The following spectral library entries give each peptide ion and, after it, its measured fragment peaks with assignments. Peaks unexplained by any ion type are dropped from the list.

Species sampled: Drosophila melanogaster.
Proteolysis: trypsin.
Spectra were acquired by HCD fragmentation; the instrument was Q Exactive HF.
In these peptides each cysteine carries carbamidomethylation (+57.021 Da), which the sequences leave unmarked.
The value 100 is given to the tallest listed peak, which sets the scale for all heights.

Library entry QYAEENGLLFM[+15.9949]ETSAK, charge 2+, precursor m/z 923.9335
129.103 62 y1-H2O+
130.086 26 y1-NH3+
136.076 92 immonium Y
147.113 32 y1+
218.150 31 y2+
264.134 100 a2+
274.117 62 b2-H2O+
292.130 33 b2+
305.184 29 y3+
330.127 45 internal AEE
345.155 18 b3-H2O+
346.139 67 b3-NH3+
363.170 31 b3+
406.229 24 y4+
535.277 23 y5+
682.310 58 y6+
765.381 79 y7-CH4SO+
775.285 65 b7-NH3+
829.374 87 y7+
878.460 62 y8-CH4SO+
887.399 18 b8-H2O+
914.939 52 precursor-H2O++
942.461 88 y8+
1048.564 30 y10-CH4SO+
1112.565 64 y10+
1355.635 19 y12+
1491.730 29 y14-CH4SO+
Estimated confidence: 99%

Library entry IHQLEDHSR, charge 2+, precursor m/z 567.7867
86.097 5 immonium L/I
110.072 61 immonium H
175.120 23 y1+
223.155 26 a2+
251.150 100 b2+
266.124 19 internal HQ
361.196 4 b3-H2O+
379.210 31 b3+
399.209 58 y3+
433.708 4 y7-H2O++
442.719 3 y7++
502.735 4 y8-NH3++
511.244 69 y8++
514.239 11 y4+
643.276 19 y5+
756.365 57 y6+
866.414 25 y7-H2O+
867.403 42 y7-NH3+
884.424 70 y7+
Estimated confidence: 99%

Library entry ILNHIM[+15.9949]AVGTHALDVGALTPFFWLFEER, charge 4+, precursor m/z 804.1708
228.135 5 internal LN
245.130 22 internal PF
304.163 16 y2+
392.198 7 internal PFF
433.204 6 y3+
478.277 4 b4+
578.281 4 y8-H2O++
580.274 41 y4+
591.360 7 b5+
602.321 13 b11++
635.820 8 y9++
637.840 14 b12++
638.345 15 b12++ isotope
693.359 30 y5+
751.895 39 b14++
752.398 43 b14++ isotope
801.436 18 b15++
829.936 61 b16++
865.457 56 b17++
879.437 53 y6+
908.491 7 b8+
922.002 6 b18++
963.519 13 b19-H2O++
1026.503 40 y7+
1066.574 5 b10+
1173.576 29 y8+
1270.626 100 y9+
1371.654 6 y10+
Estimated confidence: 99%

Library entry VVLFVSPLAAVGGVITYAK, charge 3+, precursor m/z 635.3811
143.118 5 internal AV-CO
147.113 10 y1+
157.098 3 internal VG
171.113 3 internal AV
171.149 60 a2+
183.149 10 internal PL-CO
199.145 48 b2+
211.144 3 internal PL
213.157 3 internal VL
214.118 6 internal VGG
218.150 12 y2+
233.165 13 internal LF-CO
261.160 19 internal LF
282.181 11 internal PLA
298.176 4 y5++
312.227 15 b3+
313.187 3 internal VGGV
353.217 10 internal PLAA
360.230 9 internal VLF
369.212 4 internal SPLA
381.208 18 y3+
452.287 5 internal PLAAV
459.294 14 b4+
482.259 28 y4+
558.363 3 b5+
595.346 24 y5+
627.385 14 b6-H2O+
645.401 5 b6+
694.403 4 y6+
751.435 32 y7+
808.455 100 y8+
855.531 14 b8+
907.530 27 y9+
926.556 5 b9+
978.555 15 y10+
997.603 5 b10+
1049.600 15 y11+
1259.736 11 y13+
Estimated confidence: 99%